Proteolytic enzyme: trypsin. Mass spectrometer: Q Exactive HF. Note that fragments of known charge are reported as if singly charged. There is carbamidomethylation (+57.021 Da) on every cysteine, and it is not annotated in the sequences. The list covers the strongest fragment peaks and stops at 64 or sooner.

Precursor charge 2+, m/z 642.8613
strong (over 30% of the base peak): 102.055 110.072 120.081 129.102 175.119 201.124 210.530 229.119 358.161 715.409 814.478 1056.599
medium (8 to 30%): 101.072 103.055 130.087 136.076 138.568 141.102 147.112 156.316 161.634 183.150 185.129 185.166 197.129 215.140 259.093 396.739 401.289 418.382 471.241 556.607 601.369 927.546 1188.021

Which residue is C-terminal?
Residue: arginine (R).

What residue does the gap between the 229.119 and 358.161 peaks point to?
The spacing comes out at 129.042. That corresponds to glutamate (E), residue mass 129.043.

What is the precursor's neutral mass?
1283.708 Da; that is (m/z − 1.00728) times 2.

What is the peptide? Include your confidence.
VEEIVNAEILR, 0.99

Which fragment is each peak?
175.119: y1 +R, 401.289: y3 +IL, 601.369: y5 +AE, 715.409: y6 +N, 814.478: y7 +V, 927.546: y8 +I, 1056.599: y9 +E, 229.119: b2 +VE, 358.161: b3 +E, 471.241: b4 +I, 201.124: a2, 259.093: internal EE, 102.055: Imm-E